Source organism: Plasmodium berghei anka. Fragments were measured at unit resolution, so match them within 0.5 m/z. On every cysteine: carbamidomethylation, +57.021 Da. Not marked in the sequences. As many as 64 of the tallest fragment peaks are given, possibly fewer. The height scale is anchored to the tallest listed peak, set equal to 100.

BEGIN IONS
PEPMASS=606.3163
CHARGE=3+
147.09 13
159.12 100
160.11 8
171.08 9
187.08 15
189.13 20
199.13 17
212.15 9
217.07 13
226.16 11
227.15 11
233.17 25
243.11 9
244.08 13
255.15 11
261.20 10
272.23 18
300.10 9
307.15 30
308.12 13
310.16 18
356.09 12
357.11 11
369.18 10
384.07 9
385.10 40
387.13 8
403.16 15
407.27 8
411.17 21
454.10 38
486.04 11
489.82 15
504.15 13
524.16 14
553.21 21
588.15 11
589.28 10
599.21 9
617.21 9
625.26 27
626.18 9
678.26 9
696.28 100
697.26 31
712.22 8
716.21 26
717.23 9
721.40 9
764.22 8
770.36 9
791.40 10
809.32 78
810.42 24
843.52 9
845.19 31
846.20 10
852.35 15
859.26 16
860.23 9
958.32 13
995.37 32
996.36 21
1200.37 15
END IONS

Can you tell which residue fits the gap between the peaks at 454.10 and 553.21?
The distance between the peaks is 99.11, which fits the residue mass of valine (V), 99.07.

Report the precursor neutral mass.
1815.927 Da, found by subtracting 1.00728 from the m/z and multiplying the difference by 3.

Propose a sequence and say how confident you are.
IFDKINQLEYVFCK, very strong

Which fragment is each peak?
147.09 (y1); 243.11 (b2-H2O); 261.20 (b2); 307.15 (y2); 454.10 (y3); 504.15 (b4); 553.21 (y4); 599.21 (b5-H2O); 617.21 (b5); 716.21 (y5); 717.23 (y5 iso1); 721.40 (y11^2); 845.19 (y6); 846.20 (y6 iso1); 852.35 (y13^2); 859.26 (b7); 860.23 (b7 iso1); 958.32 (y7); 1200.37 (y9)

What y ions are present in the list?
y1, y2, y3, y4, y5, y6, y7, y9, y11 and y13.

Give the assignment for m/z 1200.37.
The signal at m/z 1200.37 corresponds to y9, namely the last 9 residues (NQLEYVFCK), charge 1+.

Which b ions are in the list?
b2, b4, b5 and b7.